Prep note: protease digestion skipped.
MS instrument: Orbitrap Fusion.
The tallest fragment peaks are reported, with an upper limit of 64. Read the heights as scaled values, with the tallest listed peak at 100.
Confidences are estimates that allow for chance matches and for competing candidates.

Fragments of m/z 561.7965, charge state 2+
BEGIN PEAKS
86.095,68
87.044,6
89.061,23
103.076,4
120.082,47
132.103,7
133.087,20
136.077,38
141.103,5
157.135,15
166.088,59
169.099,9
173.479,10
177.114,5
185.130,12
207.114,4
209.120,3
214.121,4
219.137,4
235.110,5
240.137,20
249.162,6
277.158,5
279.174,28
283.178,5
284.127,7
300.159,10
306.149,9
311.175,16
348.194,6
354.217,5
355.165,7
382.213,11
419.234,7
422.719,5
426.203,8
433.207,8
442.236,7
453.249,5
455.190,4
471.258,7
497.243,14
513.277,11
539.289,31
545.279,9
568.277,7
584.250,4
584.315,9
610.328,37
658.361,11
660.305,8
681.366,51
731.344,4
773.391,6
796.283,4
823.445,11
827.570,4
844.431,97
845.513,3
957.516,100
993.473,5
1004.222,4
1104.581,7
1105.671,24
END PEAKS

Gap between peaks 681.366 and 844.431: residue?
The spacing comes out at 163.065. That corresponds to tyrosine (Y), residue mass 163.063.

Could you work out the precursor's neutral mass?
Multiplying (m/z − 1.00728) by 2 gives a neutral mass of 1121.578 Da.

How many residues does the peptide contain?
The peptide has 11 residues.

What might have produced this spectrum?
ALDPAAAAYLF
Match confidence: almost certain

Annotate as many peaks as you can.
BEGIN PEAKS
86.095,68 ?
87.044,6 ?
89.061,23 ?
103.076,4 ?
120.082,47 imm F
132.103,7 ?
133.087,20 ?
136.077,38 imm Y
141.103,5 int(PA-CO)
157.135,15 a2
166.088,59 y1
169.099,9 int(PA)
173.479,10 ?
177.114,5 ?
185.130,12 b2
207.114,4 int(AY-CO)
209.120,3 ?
214.121,4 int(AAA)
219.137,4 ?
235.110,5 int(AY)
240.137,20 int(PAA)
249.162,6 int(YL-CO)
277.158,5 int(YL)
279.174,28 y2
283.178,5 ?
284.127,7 int(DPA)
300.159,10 b3
306.149,9 int(AAY)
311.175,16 int(PAAA)
348.194,6 int(AYL)
354.217,5 ?
355.165,7 int(DPAA)
382.213,11 int(PAAAA)
419.234,7 int(AAYL)
422.719,5 ?
426.203,8 ?
433.207,8 ?
442.236,7 y3
453.249,5 ?
455.190,4 ?
471.258,7 ?
497.243,14 ?
513.277,11 y4
539.289,31 b6
545.279,9 int(PAAAAY)
568.277,7 ?
584.250,4 ?
584.315,9 y5
610.328,37 b7
658.361,11 ?
660.305,8 ?
681.366,51 b8
731.344,4 ?
773.391,6 ?
796.283,4 ?
823.445,11 y8
827.570,4 ?
844.431,97 b9
845.513,3 ?
957.516,100 b10
993.473,5 ?
1004.222,4 ?
1104.581,7 ?
1105.671,24 ?
END PEAKS

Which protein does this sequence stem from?
Nuclear receptor corepressor 1 (NCOR1, O75376), residues 1577 to 1587.

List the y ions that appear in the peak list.
y1, y2, y3, y4, y5 and y8.